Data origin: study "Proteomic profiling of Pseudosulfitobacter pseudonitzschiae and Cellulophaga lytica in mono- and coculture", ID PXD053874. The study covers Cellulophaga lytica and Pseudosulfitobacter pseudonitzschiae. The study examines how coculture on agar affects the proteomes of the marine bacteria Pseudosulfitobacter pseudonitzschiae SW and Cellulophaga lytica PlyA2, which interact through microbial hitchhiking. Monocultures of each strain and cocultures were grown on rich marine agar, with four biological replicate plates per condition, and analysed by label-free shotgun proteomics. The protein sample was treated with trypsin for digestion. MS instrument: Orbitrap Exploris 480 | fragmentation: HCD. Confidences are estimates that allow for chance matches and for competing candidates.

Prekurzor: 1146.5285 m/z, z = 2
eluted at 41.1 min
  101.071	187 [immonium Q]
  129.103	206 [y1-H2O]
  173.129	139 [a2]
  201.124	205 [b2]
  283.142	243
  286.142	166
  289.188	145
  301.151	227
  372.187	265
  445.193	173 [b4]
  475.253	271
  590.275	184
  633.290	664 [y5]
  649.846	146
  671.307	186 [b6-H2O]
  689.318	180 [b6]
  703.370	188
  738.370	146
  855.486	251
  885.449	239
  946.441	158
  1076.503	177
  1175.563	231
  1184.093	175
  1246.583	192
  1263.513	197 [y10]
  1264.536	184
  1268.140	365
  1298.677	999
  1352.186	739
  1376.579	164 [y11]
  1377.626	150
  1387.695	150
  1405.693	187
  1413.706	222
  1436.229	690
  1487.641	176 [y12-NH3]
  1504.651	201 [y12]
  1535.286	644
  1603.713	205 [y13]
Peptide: TVEDMLVQLDEEEQPEEMK (high, 90%)
Modifications: none; Calculated monoisotopic mass: 2291.0185 Da; Mass error: +10.4 ppm; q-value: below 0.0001; Source protein: Lipoprotein (Celly_2340, F0RGV5); Location: 102-120; Species: Cellulophaga lytica; Observed mass: 2291.042 Da; Order not fixed by the main ion series: T1-V2, E3-D4, M5-L6, D10-Q14, P15-K19